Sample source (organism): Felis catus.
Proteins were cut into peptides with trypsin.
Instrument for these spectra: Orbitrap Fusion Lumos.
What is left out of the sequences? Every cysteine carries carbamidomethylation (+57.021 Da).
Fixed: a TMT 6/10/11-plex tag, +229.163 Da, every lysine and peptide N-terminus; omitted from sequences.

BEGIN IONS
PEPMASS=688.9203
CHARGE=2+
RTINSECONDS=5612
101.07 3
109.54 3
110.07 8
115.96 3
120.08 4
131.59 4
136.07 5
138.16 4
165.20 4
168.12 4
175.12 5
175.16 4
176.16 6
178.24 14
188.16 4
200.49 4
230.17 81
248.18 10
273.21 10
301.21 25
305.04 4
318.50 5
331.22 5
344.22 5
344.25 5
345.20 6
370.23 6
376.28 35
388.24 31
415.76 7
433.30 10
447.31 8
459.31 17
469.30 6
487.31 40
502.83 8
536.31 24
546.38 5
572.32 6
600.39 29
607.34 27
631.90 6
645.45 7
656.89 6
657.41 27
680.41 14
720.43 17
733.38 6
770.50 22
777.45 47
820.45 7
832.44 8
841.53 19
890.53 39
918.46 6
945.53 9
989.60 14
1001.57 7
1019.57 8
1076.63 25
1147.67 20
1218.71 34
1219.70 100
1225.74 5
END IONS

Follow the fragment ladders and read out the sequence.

Since the precursor at m/z 688.9203 has charge 2+, its neutral mass is 1375.826 Da.

y series, read from the C-terminus, starting from water plus a proton (19.018):
y1 376.28: +357.26 = K(+229.16)
y2 536.31: +160.03 = C(+57.02)
y3 607.34: +71.03 = A
y4 720.43: +113.09 = L/I
y5 777.45: +57.02 = G
y6 890.53: +113.08 = L/I
y7 989.60: +99.07 = V
y8 1076.63: +87.03 = S
Last y ion to MH+: 300.20 = A with the terminal +229.16

Here is the b series, read from the N-terminus and starting from a proton (1.007):
b1 301.21: +300.20 = A with the terminal +229.16
b2 388.24: +87.03 = S
b3 487.31: +99.07 = V
b4 600.39: +113.08 = L/I
b5 657.41: +57.02 = G
b6 770.50: +113.09 = L/I
b7 841.53: +71.03 = A
b8 1001.57: +160.04 = C(+57.02)
Whole peptide (MH+, less water) minus the last b ion: 357.25 = K(+229.16)

matched_peptide = ASVLGLACK; calculated_mass = 1375.826 Da. The masses do not tell L from I, so that choice is not read from the ladders.

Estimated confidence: almost certain
Fragment assignments: 376.28: y1, 536.31: y2, 607.34: y3, 720.43: y4, 777.45: y5, 890.53: y6, 989.60: y7, 1076.63: y8, 301.21: b1, 388.24: b2, 487.31: b3, 600.39: b4, 657.41: b5, 770.50: b6, 841.53: b7, 1001.57: b8, 370.23: b2-18, 469.30: b3-18, 273.21: a1, 459.31: a3, 680.41: prec-17^2, 230.17: cleaved tag